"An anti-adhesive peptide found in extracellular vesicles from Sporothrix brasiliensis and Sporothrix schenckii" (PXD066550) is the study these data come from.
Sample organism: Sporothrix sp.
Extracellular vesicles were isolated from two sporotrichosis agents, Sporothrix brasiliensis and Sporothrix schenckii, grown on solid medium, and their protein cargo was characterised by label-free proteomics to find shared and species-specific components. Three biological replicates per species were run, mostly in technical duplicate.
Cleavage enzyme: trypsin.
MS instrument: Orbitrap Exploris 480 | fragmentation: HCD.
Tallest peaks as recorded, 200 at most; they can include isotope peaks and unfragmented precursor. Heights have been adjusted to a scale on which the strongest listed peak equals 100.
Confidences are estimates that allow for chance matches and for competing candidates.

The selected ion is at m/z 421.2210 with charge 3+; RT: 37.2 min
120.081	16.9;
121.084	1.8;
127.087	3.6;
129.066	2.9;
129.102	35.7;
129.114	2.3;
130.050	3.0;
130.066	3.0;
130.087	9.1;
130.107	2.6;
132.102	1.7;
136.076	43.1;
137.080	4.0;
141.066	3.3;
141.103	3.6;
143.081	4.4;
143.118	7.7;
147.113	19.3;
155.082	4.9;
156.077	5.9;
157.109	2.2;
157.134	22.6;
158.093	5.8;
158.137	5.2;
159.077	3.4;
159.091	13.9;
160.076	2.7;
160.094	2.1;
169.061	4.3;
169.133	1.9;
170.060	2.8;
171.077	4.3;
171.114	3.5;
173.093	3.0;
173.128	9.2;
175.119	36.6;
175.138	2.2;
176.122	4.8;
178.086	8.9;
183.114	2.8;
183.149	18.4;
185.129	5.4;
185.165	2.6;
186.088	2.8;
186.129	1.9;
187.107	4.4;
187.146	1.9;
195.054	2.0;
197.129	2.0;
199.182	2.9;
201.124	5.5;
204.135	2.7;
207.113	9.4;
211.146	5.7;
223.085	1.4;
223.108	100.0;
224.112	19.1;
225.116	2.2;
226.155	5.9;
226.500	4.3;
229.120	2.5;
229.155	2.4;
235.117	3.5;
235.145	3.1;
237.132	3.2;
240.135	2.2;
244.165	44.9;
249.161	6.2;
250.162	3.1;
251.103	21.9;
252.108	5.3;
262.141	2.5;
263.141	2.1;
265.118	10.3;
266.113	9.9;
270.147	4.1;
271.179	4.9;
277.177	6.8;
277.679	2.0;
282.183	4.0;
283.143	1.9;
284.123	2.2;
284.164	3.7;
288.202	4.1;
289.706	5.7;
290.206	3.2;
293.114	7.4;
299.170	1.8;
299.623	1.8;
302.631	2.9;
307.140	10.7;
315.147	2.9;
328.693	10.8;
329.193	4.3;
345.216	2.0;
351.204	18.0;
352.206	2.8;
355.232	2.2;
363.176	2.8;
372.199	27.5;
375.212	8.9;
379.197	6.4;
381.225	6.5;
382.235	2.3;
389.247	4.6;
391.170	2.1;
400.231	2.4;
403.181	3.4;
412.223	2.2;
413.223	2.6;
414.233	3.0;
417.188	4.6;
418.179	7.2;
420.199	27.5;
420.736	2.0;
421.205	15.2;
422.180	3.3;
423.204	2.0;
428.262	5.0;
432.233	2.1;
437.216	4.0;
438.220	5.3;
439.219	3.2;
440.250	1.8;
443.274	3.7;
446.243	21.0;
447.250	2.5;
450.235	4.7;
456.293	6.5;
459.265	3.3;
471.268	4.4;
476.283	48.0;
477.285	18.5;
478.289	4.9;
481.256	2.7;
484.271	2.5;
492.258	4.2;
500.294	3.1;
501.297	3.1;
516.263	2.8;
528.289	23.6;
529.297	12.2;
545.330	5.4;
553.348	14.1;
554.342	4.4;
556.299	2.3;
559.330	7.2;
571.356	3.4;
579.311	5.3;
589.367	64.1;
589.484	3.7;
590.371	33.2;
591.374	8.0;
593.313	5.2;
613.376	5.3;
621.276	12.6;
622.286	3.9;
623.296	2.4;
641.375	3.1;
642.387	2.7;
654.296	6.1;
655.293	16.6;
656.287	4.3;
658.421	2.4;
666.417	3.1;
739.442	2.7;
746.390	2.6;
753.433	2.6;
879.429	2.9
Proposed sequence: (+43.01)-RTAVGIWQC(+57.02)K (0.25)
Explained peaks:
147.113: y1 +K
307.140: y2 +C(+57.02)
621.276: y4 +WQ
481.256: y8^2+
372.199: b3 +(+43.01)-RTA
471.268: b4 +V
528.289: b5 +G
641.375: b6 +I
414.233: b7^2+ +W
129.102: y1-18
130.087: y1-17
418.179: y3-17
302.631: y4-17^2+
437.216: y7-17^2+
178.086: b3-17^2+
443.274: a4
500.294: a5
613.376: a6
129.114: R immonium
159.091: W immonium
160.094: W immonium isotope
529.297: b5 isotope